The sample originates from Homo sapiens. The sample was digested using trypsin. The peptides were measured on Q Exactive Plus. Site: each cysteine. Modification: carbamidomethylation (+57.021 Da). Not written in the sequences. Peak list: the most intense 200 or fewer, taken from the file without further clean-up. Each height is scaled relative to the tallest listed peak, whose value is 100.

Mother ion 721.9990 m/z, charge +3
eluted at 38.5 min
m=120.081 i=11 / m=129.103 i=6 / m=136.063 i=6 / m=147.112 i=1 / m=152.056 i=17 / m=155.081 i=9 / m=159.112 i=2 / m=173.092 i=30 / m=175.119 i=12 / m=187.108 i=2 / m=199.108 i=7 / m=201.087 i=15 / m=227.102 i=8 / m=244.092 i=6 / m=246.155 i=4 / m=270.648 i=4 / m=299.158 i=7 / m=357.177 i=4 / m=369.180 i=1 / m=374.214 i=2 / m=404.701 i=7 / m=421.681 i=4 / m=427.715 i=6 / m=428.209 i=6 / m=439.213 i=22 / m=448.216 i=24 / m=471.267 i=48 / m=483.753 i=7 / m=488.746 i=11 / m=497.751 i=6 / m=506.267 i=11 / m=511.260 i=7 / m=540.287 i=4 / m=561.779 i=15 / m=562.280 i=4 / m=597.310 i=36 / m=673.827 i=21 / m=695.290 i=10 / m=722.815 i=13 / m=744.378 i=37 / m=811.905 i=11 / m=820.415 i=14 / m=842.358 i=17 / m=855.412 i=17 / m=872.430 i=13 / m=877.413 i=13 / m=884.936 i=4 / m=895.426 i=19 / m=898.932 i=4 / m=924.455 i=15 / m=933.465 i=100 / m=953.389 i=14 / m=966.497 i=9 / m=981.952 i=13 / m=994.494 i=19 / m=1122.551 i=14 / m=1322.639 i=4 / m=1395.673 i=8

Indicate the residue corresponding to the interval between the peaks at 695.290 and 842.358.
With a residue mass of 147.068, phenylalanine (F) matches the gap of 147.068.

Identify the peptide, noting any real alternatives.
AEPEQRPEASVQFGS[+79.9663]PQAR
Confidence in the match: almost certain

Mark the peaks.
175.119 y1 +R | 246.155 y2 +A | 374.214 y3 +Q | 471.267 y4 +P | 695.290 y6 +GS[+79.9663] | 842.358 y7 +F | 421.681 y7++ | 201.087 b2 +AE | 404.701 b7++ | 1322.639 b12 | 540.287 y5-H3PO4 | 270.648 y5-H3PO4++ | 597.310 y6-H3PO4 | 299.158 y6-H3PO4++ | 744.378 y7-H3PO4 | 872.430 y8-H3PO4 | 953.389 y8-NH3 | 820.415 y15-H3PO4++ | 884.936 y16-H3PO4++ | 933.465 y17-H3PO4++ | 173.092 a2 | 159.112 internal SV-CO | 187.108 internal SV | 199.108 internal EP-CO | 227.102 internal EP | 511.260 internal PEQR | 120.081 F immonium

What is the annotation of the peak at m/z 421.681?
The ion y7++ gives the peak at m/z 421.681; it corresponds to the last 7 residues (FGSPQAR), charge 2+.

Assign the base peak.
What appears at m/z 933.465 is y17-H3PO4++, namely the last 17 residues (PEQRPEASVQFGSPQAR), charge 2+ after loss of phosphoric acid.

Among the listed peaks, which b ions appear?
b2, b7 and b12.

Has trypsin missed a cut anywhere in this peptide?
No site was missed.